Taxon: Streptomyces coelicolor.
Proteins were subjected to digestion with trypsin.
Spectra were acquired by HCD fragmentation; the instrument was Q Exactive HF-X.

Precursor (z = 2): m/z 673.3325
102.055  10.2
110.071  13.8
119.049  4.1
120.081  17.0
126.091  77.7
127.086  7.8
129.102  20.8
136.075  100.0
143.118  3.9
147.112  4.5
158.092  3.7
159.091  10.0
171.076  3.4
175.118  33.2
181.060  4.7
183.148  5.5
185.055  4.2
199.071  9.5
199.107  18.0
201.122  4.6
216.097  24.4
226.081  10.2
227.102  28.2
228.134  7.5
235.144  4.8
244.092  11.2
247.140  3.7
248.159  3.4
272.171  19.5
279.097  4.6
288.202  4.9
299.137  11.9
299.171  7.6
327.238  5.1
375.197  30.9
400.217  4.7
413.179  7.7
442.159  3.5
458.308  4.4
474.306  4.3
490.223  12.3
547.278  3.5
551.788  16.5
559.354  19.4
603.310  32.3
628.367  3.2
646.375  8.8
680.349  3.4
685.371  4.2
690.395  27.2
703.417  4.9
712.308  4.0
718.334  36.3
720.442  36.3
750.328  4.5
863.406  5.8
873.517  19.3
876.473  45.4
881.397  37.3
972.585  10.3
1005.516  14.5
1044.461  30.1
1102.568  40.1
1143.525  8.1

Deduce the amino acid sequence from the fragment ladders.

Precursor neutral mass is 1344.650 Da (m/z 673.3325, charge state 2+).

y series read C-terminus first; origin at water plus a proton (19.018):
y1 175.118: +156.100 = R
y2 288.202: +113.084 = L/I
y 458.308: +170.106 = a gap, perhaps A + V, or G + L/I
y 559.354: +101.046 = T
y 690.395: +131.041 = M
y 876.473: +186.078 = W
y 1005.516: +129.043 = E
y 1102.568: +97.052 = P
Remainder from the last y ion to MH+: 243.09 = a gap, perhaps D + Q, or E + N, or G + W

Combined: <243.09>PEWMT<170.106>LR. These steps give only the mass of each gap. Mass does not tell L from I, so L stands for either.

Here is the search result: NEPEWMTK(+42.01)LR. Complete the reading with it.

243.09 Da is NE, whose residues add up to 243.086.
170.106 Da is K(+42.01), whose residues add up to 170.106.
Peptide mass: 1344.650 Da (calculated).

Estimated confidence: near certain, 99%
Annotated peaks:
175.12 → y1
288.20 → y2
458.31 → y3
559.35 → y4
690.40 → y5
876.47 → y6
1005.52 → y7
1102.57 → y8
551.79 → y8++
244.09 → b2
158.09 → y1-NH3
226.08 → b2-H2O
216.10 → a2
413.18 → int PEW
102.06 → immonium E
126.09 → immonium K(ac)-NH3
143.12 → immonium K(ac)
159.09 → immonium W